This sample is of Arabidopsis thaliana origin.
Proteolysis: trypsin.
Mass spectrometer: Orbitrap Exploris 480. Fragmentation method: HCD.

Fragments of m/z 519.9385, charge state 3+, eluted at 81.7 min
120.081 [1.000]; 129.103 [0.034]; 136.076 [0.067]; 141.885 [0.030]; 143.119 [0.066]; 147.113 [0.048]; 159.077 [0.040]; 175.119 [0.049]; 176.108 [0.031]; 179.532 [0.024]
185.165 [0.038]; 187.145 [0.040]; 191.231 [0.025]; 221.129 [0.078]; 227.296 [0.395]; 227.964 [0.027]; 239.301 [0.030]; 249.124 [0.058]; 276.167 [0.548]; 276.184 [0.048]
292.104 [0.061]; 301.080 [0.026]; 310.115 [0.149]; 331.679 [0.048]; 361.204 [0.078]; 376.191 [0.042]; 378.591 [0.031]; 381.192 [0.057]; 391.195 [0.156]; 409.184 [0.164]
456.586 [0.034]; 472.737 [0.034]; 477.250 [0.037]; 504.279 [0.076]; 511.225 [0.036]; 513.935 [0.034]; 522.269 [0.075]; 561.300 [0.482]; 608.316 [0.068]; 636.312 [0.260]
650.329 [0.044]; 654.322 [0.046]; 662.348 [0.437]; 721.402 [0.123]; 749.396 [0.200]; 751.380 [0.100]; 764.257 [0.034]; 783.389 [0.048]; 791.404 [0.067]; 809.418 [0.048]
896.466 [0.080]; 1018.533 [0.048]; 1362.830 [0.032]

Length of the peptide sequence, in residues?
Its length is 15 residues.

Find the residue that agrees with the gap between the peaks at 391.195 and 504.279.
The interval measures 113.084 and matches leucine or isoleucine (L/I), residue mass 113.084.

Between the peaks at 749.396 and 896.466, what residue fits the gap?
The residue matching the gap of 147.070 is phenylalanine (F), residue mass 147.068.

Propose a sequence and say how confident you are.
GDHVLGGLFTGIDTR [firm]

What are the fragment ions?
120.081 (imm F), 276.167 (y2), 561.300 (y5), 662.348 (y6), 636.312 (b7), 749.396 (b8), 409.184 (b4), 391.195 (y3), 310.115 (b3), 721.402 (a8), 896.466 (b9), 221.129 (FT-CO internal), 504.279 (y4), 522.269 (b5), 608.316 (a7), 791.404 (y7-H2O), 292.104 (b3-H2O), 249.124 (FT internal), 381.192 (a4), 175.119 (y1), 331.679 (y6²⁺), 1018.533 (y10-H2O), 809.418 (y7), 159.077 (TG internal), 513.935 (prec-H2O³⁺)

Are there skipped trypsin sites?
It has none.

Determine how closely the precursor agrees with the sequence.
Theory gives m/z 519.9388; the error is then -0.7 ppm.

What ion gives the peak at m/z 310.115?
m/z 310.115 represents b3, namely the first 3 residues (GDH), charge 1+.

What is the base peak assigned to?
m/z 120.081, ion imm F, the immonium ion of phenylalanine.